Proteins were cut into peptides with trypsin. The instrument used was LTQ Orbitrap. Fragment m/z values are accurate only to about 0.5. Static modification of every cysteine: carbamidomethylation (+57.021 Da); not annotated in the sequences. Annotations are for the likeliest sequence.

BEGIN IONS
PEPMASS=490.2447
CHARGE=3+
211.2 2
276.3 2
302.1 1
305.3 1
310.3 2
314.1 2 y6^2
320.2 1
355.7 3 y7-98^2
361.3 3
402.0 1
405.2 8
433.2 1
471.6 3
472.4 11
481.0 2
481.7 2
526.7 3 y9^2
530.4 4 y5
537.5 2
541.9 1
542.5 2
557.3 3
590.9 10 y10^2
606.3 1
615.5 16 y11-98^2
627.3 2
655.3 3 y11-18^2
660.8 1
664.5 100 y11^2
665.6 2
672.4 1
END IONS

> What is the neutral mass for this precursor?
1467.712 Da, from (m/z − 1.00728) × 3.

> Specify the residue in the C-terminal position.
K (lysine).

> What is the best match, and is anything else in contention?
(+42.01)-VFKFPT(+79.97)PPGTQK (firm, 98%)

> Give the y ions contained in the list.
y5, y6, y9, y10 and y11.

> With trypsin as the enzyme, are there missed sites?
1 left uncut: after K3.

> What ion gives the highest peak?
For m/z 664.5, the assignment is y11^2: the last 11 residues (FKFPTPPGTQK), charge 2+.

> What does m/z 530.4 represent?
The signal at m/z 530.4 is annotated y5: the last 5 residues (PGTQK), charge 1+.